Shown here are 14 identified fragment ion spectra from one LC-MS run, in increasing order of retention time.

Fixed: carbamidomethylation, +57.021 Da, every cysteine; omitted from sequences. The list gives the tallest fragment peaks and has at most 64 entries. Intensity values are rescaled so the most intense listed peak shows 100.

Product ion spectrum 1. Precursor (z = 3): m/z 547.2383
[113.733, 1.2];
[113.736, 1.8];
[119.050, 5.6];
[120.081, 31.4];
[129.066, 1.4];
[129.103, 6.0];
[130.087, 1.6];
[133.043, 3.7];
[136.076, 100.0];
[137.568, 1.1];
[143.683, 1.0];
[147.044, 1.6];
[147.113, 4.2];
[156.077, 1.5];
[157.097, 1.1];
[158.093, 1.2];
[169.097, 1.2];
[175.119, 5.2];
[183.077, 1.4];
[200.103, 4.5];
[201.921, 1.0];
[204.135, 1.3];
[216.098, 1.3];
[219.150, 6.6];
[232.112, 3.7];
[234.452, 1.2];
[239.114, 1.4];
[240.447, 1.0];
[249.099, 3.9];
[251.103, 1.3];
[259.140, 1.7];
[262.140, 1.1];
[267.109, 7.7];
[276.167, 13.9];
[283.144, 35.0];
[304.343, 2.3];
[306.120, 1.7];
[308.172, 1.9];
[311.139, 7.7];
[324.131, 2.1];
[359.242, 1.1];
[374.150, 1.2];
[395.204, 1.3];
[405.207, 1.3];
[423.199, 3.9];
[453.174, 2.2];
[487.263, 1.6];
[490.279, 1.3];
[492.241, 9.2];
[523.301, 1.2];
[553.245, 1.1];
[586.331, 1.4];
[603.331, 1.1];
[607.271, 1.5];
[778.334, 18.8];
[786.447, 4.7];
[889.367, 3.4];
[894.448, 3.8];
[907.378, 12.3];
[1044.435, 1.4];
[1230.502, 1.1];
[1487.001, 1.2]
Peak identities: 120.081: imm. F, 129.103: int VG-CO, 136.076: imm. Y, 157.097: int VG, 158.093: y1-NH3+, 175.119: y1+, 239.114: int EH-CO, 249.099: int EH-H2O, 259.140: y2-NH3+, 267.109: int EH, 276.167: y2+, 283.144: a2+, 306.120: int GEH-H2O, 311.139: b2+, 324.131: int GEH, 405.207: y3+, 423.199: int VGEH, 453.174: int GEHE, 492.241: y4+, 607.271: y5+, 778.334: y7+, 889.367: y8-H2O+, 907.378: y8+, 1044.435: y9+, 1230.502: y11+
Peptide call: YFVGEHEGNDSETR (99%)
Mods: none
Calculated monoisotopic mass: 1638.6910 Da
Error: +1.2 ppm
Share of listed intensity explained: 78%
Neutral mass: 1638.693 Da
Order taken from the database: Y1-F2, G4-E5, G8-N9

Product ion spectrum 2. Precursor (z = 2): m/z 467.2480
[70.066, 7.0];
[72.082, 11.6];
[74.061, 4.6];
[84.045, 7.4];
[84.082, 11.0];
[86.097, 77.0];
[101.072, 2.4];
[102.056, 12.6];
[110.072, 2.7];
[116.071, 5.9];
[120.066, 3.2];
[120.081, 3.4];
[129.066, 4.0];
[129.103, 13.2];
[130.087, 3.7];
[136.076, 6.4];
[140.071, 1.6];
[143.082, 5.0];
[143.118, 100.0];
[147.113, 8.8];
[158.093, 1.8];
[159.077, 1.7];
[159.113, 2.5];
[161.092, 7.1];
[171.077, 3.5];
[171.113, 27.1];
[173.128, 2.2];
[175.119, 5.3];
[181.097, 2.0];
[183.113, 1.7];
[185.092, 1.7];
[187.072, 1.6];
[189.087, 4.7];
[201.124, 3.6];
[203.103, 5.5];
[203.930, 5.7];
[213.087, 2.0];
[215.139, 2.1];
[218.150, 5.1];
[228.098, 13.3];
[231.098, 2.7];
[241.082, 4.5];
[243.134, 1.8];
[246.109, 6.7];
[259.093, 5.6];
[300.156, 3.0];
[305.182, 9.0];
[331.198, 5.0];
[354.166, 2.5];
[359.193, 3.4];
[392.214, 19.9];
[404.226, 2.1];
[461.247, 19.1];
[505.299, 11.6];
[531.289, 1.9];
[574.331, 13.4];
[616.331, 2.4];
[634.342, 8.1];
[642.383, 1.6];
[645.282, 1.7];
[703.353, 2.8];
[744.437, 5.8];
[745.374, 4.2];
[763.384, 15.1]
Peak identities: 84.045: imm. E-H2O, 84.082: imm. K-NH3, 86.097: imm. L/I, 102.056: imm. E, 129.103: y1-H2O+, 130.087: y1-NH3+, 143.118: a2+, 147.113: y1+, 159.077: int SA, 171.113: b2+, 201.124: y2-NH3+, 215.139: int LE-CO, 218.150: y2+, 228.098: int SSA-H2O, 231.098: int EE-CO, 241.082: int EE-H2O, 243.134: int LE, 246.109: int SSA, 259.093: int EE, 300.156: b3+, 305.182: y3+, 359.193: int ISSA, 392.214: y4+, 505.299: y5+, 616.331: y6-H2O+, 634.342: y6+, 745.374: y7-H2O+, 763.384: y7+
Peptide call: GLEEISSAK (99%)
Mods: none
Calculated monoisotopic mass: 932.4815 Da
Error: -0.0 ppm
Share of listed intensity explained: 70%
Neutral mass: 932.481 Da
Order taken from the database: G1-L2

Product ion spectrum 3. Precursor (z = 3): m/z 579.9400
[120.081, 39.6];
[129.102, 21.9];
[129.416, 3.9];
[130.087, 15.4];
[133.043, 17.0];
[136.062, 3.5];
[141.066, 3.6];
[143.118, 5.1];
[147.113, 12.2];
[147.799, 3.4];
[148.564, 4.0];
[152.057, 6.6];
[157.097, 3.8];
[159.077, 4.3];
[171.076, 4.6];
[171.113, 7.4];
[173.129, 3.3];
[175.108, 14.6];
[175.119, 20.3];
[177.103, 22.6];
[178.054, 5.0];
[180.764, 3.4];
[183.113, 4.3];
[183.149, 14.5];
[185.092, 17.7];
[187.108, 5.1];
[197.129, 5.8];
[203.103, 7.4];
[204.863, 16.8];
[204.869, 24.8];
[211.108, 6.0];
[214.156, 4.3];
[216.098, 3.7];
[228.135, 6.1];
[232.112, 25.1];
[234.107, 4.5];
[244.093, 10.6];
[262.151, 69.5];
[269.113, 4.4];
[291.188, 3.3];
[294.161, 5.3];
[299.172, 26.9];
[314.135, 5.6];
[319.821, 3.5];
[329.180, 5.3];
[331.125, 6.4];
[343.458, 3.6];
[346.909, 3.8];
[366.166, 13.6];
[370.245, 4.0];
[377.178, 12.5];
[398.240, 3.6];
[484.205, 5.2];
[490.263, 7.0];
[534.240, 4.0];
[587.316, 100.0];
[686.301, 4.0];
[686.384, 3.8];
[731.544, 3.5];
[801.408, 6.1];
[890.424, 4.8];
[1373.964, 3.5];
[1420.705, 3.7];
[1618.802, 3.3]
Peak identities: 175.108: a2+, 175.119: y1+, 185.092: b2-H2O+, 203.103: b2+, 262.151: y2+, 294.161: y5++, 314.135: b3-H2O+, 331.125: int SQD, 377.178: y3+, 490.263: y4+, 534.240: b5+, 587.316: y5+, 686.384: y6+, 801.408: y7+
Peptide call: TTETTSTSQDVPIDSR (90%)
Mods: none
Calculated monoisotopic mass: 1736.8065 Da
Error: -4.8 ppm
Share of listed intensity explained: 40%
Neutral mass: 1736.798 Da
Order taken from the database: E3-T5, S6-Q9

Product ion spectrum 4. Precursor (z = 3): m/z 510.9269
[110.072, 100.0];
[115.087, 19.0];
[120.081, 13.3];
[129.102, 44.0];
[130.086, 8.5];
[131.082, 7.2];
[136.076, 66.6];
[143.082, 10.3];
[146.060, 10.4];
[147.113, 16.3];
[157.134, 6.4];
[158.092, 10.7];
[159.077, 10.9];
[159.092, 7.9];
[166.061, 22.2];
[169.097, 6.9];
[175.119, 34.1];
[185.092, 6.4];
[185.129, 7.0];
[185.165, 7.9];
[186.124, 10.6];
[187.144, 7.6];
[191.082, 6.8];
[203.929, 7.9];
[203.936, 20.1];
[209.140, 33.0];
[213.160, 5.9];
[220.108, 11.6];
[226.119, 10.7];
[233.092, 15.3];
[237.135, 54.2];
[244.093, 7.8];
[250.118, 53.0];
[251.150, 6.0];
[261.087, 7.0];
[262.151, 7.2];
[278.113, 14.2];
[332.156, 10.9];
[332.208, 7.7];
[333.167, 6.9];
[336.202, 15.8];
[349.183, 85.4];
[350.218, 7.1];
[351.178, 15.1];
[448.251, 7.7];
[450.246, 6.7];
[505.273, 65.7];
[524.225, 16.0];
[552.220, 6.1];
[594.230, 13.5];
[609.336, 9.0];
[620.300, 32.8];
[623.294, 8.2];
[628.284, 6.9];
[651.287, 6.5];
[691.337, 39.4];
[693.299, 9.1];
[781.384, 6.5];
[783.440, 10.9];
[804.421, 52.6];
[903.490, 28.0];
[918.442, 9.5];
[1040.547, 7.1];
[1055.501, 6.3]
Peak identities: 110.072: imm. H, 136.076: imm. Y, 157.134: int LA-CO, 158.092: y1-NH3+, 175.119: y1+, 185.129: int LA, 185.165: int VL-CO, 209.140: int VH-CO, 213.160: int VL, 237.135: int VH, 244.093: int ADG, 250.118: a2+, 261.087: b2-NH3+, 262.151: y2+, 278.113: b2+, 332.156: y3-NH3+, 336.202: int VHV, 349.183: y3+, 350.218: int HVL, 351.178: int NVH, 448.251: y4+, 450.246: int NVHV, 505.273: y5+, 620.300: y6+, 628.284: b5+, 691.337: y7+, 804.421: y8+, 903.490: y9+, 1040.547: y10+
Peptide call: NYNVHVLADGVSSR (99%)
Mods: none
Calculated monoisotopic mass: 1529.7587 Da
Error: +0.1 ppm
Share of listed intensity explained: 67%
Neutral mass: 1529.759 Da
Order taken from the database: N1-Y2, N3-V4

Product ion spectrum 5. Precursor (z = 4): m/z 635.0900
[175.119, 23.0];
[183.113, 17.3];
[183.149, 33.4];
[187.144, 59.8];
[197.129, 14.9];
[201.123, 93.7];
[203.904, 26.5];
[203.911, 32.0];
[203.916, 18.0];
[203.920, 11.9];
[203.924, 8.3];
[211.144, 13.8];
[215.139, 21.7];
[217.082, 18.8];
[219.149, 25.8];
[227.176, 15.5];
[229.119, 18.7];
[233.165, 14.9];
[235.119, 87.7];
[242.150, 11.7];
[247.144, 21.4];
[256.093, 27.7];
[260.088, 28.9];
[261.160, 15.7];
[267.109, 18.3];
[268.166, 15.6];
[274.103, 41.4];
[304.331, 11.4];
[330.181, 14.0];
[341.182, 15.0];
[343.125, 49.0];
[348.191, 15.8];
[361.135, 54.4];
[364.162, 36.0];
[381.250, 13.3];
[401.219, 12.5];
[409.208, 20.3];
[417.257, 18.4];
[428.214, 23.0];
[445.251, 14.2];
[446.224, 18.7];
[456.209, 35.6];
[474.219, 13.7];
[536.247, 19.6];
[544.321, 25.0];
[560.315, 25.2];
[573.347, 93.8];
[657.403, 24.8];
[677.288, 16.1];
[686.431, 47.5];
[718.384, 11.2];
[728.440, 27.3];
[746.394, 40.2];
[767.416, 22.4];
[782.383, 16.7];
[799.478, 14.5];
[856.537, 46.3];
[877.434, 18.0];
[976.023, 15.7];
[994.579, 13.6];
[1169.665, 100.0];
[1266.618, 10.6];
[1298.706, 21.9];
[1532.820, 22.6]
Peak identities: 183.113: b2-H2O+, 201.123: b2+, 256.093: int GDT-H2O, 260.088: int SGD, 274.103: int GDT, 330.181: int FVT-H2O, 348.191: int FVT, 361.135: int SGDT, 364.162: int PHE, 417.257: y3+, 446.224: a5+, 456.209: b5-H2O+, 474.219: b5+, 573.347: y5+, 677.288: int PHEPTD, 686.431: y6+, 718.384: y13++, 856.537: y8+, 976.023: y18++, 1169.665: y11+, 1298.706: y12+, 1532.820: y14+
Peptide call: ISGDTIFVTAPHEPTDGIIGVNRK (90%)
Mods: none
Calculated monoisotopic mass: 2536.3286 Da
Error: +0.9 ppm
Share of listed intensity explained: 46%
Neutral mass: 2536.331 Da
Order taken from the database: I1-S2, G3-T5, F7-A10, P14-D16, G17-I18, G20-V21, N22-K24

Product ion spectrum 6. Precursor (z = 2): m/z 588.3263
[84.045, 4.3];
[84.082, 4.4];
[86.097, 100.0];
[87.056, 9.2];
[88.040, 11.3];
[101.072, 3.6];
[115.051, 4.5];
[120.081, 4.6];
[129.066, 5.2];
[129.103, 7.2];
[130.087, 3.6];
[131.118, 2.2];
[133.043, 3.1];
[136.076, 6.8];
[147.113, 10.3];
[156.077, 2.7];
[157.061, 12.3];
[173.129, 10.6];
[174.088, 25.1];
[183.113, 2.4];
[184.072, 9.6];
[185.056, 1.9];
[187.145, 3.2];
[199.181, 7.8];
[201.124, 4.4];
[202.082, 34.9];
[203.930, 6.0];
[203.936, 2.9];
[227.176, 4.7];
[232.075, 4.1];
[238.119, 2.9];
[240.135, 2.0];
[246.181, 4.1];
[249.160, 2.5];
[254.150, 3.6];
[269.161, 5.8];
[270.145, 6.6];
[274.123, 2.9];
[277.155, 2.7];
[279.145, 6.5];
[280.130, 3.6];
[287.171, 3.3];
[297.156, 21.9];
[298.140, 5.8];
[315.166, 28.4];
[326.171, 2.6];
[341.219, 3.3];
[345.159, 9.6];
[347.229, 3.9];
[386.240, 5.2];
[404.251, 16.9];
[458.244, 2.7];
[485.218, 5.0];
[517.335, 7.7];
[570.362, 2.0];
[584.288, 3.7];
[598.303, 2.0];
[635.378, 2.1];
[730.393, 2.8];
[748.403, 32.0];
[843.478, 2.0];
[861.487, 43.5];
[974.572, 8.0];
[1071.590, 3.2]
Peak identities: 84.082: imm. K-NH3, 86.097: imm. L/I, 87.056: a1+, 129.103: y1-H2O+, 130.087: y1-NH3+, 133.043: imm. C(cam), 147.113: y1+, 173.129: int SI-CO, 174.088: a2+, 183.113: int SI-H2O, 184.072: b2-H2O+, 185.056: b2-NH3+, 199.181: int IL-CO, 201.124: int SI, 202.082: b2+, 227.176: int IL, 232.075: int CA, 246.181: y2+, 274.123: int LC, 287.171: a3+, 297.156: b3-H2O+, 298.140: b3-NH3+, 315.166: b3+, 345.159: int LCA, 347.229: y3+, 386.240: y4-H2O+, 404.251: y4+, 458.244: int ILCA, 517.335: y5+, 570.362: y6-H2O+, 730.393: y7-H2O+, 748.403: y7+, 843.478: y8-H2O+, 861.487: y8+, 974.572: y9+
Peptide call: NSILCAIGTVK (99%)
Mods: only the fixed ones
Calculated monoisotopic mass: 1174.6380 Da
Error: +0.0 ppm
Share of listed intensity explained: 78%
Neutral mass: 1174.638 Da
Order taken from the database: N1-S2, C5-A6

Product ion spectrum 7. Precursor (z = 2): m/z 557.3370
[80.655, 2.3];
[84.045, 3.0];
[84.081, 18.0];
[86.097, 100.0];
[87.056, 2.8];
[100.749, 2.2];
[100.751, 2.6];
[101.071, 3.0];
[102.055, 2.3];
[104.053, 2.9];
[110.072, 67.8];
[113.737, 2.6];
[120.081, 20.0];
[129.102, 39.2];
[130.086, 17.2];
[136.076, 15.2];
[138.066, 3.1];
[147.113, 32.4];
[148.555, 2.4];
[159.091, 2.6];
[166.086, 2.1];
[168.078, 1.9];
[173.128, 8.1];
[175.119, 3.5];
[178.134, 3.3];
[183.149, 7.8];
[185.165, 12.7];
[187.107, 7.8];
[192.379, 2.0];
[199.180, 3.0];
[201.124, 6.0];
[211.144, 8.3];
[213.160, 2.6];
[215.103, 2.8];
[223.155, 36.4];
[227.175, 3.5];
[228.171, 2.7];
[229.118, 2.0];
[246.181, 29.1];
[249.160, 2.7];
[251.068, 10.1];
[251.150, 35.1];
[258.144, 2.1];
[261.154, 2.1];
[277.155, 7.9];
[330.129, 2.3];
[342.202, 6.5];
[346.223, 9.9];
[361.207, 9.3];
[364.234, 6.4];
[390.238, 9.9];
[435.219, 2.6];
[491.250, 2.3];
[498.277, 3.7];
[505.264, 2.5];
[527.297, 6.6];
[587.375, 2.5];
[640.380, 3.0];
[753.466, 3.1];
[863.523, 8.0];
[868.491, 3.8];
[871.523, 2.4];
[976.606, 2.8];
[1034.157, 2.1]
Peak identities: 84.081: imm. K-NH3, 86.097: imm. L/I, 110.072: imm. H, 129.102: y1-H2O+, 130.086: y1-NH3+, 136.076: imm. Y, 147.113: y1+, 187.107: int DV-CO, 199.180: int LL-CO, 201.124: int ID-CO, 215.103: int DV, 223.155: a2+, 227.175: int LL, 228.171: y2-H2O+, 229.118: int ID, 246.181: y2+, 249.160: int LY-CO, 251.150: b2+, 277.155: int LY, 342.202: int LID, 346.223: b3-H2O+, 361.207: y3+, 364.234: b3+, 390.238: int LLY, 505.264: int YLID, 527.297: b4+, 587.375: y5+, 640.380: b5+, 753.466: b6+, 863.523: y7+, 868.491: b7+, 976.606: y8+
Peptide call: HLLYLIDVK (99%)
Mods: none
Calculated monoisotopic mass: 1112.6594 Da
Error: +0.1 ppm
Share of listed intensity explained: 79%
Neutral mass: 1112.659 Da
Order taken from the database: none

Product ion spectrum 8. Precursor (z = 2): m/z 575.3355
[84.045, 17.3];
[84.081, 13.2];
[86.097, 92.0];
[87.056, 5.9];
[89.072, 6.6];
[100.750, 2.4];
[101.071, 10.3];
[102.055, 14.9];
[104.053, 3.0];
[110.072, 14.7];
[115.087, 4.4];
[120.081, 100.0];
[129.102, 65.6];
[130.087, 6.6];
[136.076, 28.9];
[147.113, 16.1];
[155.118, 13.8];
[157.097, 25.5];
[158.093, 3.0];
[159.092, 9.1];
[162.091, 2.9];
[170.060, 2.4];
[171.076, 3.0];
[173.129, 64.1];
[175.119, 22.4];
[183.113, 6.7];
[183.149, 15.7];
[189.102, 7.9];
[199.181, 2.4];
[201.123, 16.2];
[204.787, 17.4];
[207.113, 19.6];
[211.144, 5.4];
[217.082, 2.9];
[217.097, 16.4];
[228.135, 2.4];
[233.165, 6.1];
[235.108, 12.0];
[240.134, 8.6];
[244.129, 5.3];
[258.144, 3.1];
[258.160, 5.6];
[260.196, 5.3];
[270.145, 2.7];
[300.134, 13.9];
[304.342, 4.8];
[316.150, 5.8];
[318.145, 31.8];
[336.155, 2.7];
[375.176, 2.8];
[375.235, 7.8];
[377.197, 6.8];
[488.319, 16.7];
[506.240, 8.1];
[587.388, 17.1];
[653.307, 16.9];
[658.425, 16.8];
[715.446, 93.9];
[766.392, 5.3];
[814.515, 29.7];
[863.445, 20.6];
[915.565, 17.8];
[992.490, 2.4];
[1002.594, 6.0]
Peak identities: 86.097: imm. L/I, 120.081: imm. F, 129.102: int VG-CO, 157.097: int VG, 158.093: y1-NH3+, 173.129: int TV-CO, 175.119: y1+, 183.113: int TV-H2O, 201.123: int TV, 207.113: a2+, 217.097: b2-H2O+, 228.135: int VGA, 235.108: b2+, 240.134: int TVG-H2O, 258.144: int TVG, 318.145: b3-H2O+, 336.155: b3+, 375.235: y3+, 488.319: y4+, 587.388: y5+, 658.425: y6+, 715.446: y7+, 814.515: y8+, 915.565: y9+, 1002.594: y10+
Peptide call: FSTVGAVLSIR (99%)
Mods: none
Calculated monoisotopic mass: 1148.6554 Da
Error: +0.9 ppm
Share of listed intensity explained: 67%
Neutral mass: 1148.656 Da
Order taken from the database: S9-I10

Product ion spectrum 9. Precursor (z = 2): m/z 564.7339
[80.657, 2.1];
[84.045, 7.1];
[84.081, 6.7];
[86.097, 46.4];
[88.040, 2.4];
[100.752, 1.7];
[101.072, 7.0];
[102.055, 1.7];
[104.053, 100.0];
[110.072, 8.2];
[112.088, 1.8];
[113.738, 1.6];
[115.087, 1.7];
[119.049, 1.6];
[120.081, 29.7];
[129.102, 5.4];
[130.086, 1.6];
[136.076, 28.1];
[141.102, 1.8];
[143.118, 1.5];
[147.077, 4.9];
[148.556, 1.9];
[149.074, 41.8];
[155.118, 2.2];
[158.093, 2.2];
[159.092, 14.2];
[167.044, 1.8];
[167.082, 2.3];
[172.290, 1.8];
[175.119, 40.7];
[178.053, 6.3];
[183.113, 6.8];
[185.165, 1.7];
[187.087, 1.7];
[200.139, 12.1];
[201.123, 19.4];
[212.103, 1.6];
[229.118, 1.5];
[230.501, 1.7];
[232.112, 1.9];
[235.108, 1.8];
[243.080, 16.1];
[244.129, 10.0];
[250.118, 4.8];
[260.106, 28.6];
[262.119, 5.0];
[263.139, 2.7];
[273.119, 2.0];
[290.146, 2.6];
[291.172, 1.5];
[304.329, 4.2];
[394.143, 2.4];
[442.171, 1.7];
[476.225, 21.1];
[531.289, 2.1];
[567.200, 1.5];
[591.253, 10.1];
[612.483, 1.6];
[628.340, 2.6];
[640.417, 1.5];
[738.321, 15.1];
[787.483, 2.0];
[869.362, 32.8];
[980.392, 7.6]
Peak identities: 84.045: imm. Q-NH3, 88.040: imm. D, 101.072: imm. Q, 104.053: imm. M, 112.088: imm. R-NH3, 120.081: imm. F, 158.093: y1-NH3+, 159.092: imm. W, 175.119: y1+, 232.112: a2+, 243.080: b2-NH3+, 260.106: b2+, 273.119: y2-NH3+, 290.146: y2+, 394.143: int MFD, 476.225: y3+, 591.253: y4+, 738.321: y5+, 869.362: y6+, 980.392: y7-NH3+
Peptide call: MQMFDWDR (99%)
Mods: none
Calculated monoisotopic mass: 1127.4528 Da
Error: +0.4 ppm
Share of listed intensity explained: 57%
Neutral mass: 1127.453 Da
Order taken from the database: M1-Q2

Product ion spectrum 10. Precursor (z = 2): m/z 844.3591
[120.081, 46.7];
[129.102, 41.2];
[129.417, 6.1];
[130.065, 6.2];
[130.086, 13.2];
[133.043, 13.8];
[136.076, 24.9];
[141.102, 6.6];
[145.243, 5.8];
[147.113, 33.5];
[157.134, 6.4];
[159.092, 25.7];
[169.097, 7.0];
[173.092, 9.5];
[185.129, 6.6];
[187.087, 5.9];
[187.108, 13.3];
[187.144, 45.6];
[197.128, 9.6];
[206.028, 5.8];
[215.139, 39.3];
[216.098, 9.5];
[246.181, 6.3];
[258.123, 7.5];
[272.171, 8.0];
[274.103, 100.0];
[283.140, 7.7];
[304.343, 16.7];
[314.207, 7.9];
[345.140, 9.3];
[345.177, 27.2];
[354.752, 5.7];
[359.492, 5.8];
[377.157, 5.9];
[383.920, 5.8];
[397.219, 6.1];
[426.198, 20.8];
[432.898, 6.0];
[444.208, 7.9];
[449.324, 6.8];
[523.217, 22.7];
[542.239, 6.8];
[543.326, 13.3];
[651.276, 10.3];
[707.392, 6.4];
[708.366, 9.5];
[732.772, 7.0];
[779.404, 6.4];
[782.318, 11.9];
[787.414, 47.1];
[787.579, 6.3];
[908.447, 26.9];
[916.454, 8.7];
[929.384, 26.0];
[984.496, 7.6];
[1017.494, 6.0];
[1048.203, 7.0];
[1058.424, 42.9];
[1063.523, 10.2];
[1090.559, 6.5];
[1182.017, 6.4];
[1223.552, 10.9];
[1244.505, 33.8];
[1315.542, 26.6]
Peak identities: 120.081: imm. F, 129.102: y1-H2O+, 130.086: y1-NH3+, 133.043: imm. C(cam), 147.113: y1+, 159.092: imm. W, 216.098: int QS, 258.123: int AW, 274.103: b3+, 426.198: b5-H2O+, 444.208: b5+, 523.217: y4+, 651.276: y5+, 782.318: y6+, 929.384: y7+, 1058.424: y8+, 1244.505: y9+, 1315.542: y10+
Peptide call: TGDVAWEFMQSCEK (99%)
Mods: only the fixed ones
Calculated monoisotopic mass: 1686.7018 Da
Error: +1.1 ppm
Share of listed intensity explained: 49%
Neutral mass: 1686.704 Da
Order taken from the database: T1-D3, S11-E13

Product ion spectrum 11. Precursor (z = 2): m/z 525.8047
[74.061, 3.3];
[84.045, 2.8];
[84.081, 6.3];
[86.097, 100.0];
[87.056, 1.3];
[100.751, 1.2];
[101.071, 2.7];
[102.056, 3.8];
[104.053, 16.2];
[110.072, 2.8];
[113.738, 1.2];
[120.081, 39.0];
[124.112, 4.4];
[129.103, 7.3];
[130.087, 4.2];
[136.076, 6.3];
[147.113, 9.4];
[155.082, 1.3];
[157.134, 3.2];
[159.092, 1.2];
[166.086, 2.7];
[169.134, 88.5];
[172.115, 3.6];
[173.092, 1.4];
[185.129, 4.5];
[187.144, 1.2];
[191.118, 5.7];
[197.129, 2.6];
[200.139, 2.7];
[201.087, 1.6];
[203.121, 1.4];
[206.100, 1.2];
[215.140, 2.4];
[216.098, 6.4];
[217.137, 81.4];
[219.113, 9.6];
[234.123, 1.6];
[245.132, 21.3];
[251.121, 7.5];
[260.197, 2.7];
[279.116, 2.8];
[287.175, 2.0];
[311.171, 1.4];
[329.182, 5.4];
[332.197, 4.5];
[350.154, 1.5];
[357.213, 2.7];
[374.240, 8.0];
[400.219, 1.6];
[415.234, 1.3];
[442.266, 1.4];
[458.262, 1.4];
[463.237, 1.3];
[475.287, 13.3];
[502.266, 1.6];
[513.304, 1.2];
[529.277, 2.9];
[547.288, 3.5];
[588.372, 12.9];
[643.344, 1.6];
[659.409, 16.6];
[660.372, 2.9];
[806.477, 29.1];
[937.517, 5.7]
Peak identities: 74.061: imm. T, 84.081: imm. K-NH3, 86.097: imm. L/I, 87.056: imm. N, 104.053: imm. M, 120.081: imm. F, 129.103: y1-H2O+, 130.087: y1-NH3+, 147.113: y1+, 157.134: int AL-CO, 185.129: int AL, 187.144: int LT-CO, 191.118: int FA-CO, 197.129: int LT-H2O, 215.140: int LT, 216.098: int TN, 217.137: a2+, 219.113: int FA, 245.132: b2+, 251.121: int MF-CO, 260.197: y2+, 279.116: int MF, 311.171: int LTN-H2O, 329.182: int LTN, 332.197: int FAL, 350.154: int MFA, 357.213: y3-NH3+, 374.240: y3+, 400.219: int ALTN, 442.266: int LTNI, 458.262: y4-NH3+, 463.237: b4+, 475.287: y4+, 588.372: y5+, 659.409: y6+, 806.477: y7+, 937.517: y8+
Peptide call: IMFALTNIK (99%)
Mods: none
Calculated monoisotopic mass: 1049.5943 Da
Error: +0.5 ppm
Share of listed intensity explained: 75%
Neutral mass: 1049.595 Da
Order taken from the database: none

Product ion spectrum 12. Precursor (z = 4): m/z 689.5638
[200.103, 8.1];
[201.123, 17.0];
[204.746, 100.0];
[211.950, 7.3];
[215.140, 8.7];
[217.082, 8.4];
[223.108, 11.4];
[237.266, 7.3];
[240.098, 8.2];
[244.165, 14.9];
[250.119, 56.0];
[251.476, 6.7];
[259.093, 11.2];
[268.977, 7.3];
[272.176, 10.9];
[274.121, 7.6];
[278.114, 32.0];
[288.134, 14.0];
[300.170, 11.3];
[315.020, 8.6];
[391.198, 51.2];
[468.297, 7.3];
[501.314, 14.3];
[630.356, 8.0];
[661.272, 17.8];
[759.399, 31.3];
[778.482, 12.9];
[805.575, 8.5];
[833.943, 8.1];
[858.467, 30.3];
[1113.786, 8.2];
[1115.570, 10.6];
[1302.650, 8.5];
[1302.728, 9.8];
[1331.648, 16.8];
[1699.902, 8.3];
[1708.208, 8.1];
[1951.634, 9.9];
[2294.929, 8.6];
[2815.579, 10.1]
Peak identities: 217.082: int TD, 244.165: y2+, 250.119: a2+, 259.093: int EE, 272.176: int LW-CO, 274.121: int LC, 278.114: b2+, 288.134: int WT, 300.170: int LW, 391.198: b3+, 501.314: y4+, 630.356: y5+, 759.399: y6+, 858.467: y7+, 1115.570: y9+, 1331.648: y11+
Peptide call: NYLWTDWGDLCSEEQVEETRPK (90%)
Mods: only the fixed ones
Calculated monoisotopic mass: 2754.2232 Da
Error: +1.1 ppm
Share of listed intensity explained: 51%
Neutral mass: 2754.226 Da
Order taken from the database: N1-Y2, W4-C11, S12-E13, E14-Q15, T19-R20, P21-K22

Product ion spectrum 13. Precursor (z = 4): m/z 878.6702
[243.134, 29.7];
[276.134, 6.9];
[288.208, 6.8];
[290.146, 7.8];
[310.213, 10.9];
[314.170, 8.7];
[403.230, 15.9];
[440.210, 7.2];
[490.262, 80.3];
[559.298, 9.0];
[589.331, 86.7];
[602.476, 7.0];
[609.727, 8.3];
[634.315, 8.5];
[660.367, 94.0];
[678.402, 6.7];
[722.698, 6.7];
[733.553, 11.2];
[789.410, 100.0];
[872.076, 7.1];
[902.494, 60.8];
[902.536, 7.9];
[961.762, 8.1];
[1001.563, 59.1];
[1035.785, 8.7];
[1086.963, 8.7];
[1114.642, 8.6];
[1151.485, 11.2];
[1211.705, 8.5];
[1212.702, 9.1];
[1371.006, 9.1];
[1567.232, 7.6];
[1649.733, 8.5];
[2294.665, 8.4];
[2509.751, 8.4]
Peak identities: 243.134: int EI, 290.146: y2+, 310.213: int PIV, 314.170: int IEA, 403.230: y3+, 490.262: y4+, 559.298: b5+, 589.331: y5+, 660.367: y6+, 789.410: y7+, 902.494: y8+, 1001.563: y9+, 1114.642: y10+, 1211.705: y11+, 1212.702: y11+ M+1
Peptide call: RPGTFYGQCSEICGANHSFMPIVIEAVSLDR (90%)
Mods: only the fixed ones
Calculated monoisotopic mass: 3510.6483 Da
Error: +1.0 ppm
Share of listed intensity explained: 78%
Neutral mass: 3510.652 Da
Order taken from the database: R1-F5, Y6-M20, D30-R31

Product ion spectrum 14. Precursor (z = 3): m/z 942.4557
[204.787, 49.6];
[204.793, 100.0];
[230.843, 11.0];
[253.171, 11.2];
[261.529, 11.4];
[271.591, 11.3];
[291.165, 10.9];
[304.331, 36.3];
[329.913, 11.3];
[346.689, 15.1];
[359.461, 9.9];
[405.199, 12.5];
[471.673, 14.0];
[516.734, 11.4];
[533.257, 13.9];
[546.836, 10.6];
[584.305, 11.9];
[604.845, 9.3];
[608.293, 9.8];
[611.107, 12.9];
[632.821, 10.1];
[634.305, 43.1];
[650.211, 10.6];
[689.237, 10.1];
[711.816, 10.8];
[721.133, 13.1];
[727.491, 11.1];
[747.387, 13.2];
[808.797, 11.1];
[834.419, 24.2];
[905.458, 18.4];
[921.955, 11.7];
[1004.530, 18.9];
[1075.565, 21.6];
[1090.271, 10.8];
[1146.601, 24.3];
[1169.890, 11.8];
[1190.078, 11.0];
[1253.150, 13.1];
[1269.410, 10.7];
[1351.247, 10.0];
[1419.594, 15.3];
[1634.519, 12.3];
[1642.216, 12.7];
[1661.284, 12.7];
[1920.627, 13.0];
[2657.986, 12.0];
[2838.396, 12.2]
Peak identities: 405.199: y3+, 533.257: y4+, 584.305: b5+, 634.305: y5+, 747.387: y6+, 834.419: y7+, 905.458: y8+, 1004.530: y9+, 1075.565: y10+, 1146.601: y11+, 1419.594: b12+
Peptide call: LDINQGM[+15.9949]LGDCWFLAAVASLTQEEK (90%)
Mods: oxidation on M7
Calculated monoisotopic mass: 2824.3412 Da
Error: +1.5 ppm
Share of listed intensity explained: 27%
Neutral mass: 2824.345 Da
Order taken from the database: L1-Q5, G6-W12, F13-L14, E23-K25

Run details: For digestion, trypsin was used. Instrument for these spectra: Q Exactive.